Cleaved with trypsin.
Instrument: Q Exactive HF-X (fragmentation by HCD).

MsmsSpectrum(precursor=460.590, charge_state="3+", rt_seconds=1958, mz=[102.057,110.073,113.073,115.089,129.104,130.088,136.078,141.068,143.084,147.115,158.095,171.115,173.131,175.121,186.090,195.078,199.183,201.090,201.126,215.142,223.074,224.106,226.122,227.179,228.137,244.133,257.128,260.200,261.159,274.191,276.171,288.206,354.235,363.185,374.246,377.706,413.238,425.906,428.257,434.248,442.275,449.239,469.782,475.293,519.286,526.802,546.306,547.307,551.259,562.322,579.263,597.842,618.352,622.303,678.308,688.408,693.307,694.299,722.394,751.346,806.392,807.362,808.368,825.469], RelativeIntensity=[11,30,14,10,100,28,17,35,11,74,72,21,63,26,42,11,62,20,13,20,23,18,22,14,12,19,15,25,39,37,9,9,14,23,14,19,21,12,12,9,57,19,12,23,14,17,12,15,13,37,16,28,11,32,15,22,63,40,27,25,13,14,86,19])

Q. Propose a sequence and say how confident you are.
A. NAAANLHNVTINK - 0.99

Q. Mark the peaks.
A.
* 147.115 = y1
* 261.159 = y2
* 374.246 = y3
* 475.293 = y4
* 688.408 = y6
* 825.469 = y7
* 413.238 = y7++
* 469.782 = y8++
* 526.802 = y9++
* 562.322 = y10++
* 597.842 = y11++
* 186.090 = b2
* 257.128 = b3
* 129.104 = y1-H2O
* 130.088 = y1-NH3
* 244.133 = y2-NH3
* 158.095 = a2
* 428.257 = internal NVTI
* 110.073 = Imm-H
Apparently also in the isolation window: IINTDMGR (2+, m/z 460.24): y1 175.121, b2 227.179, y3 363.185, b4 442.275, y5 579.263, y6 693.307, y7 806.392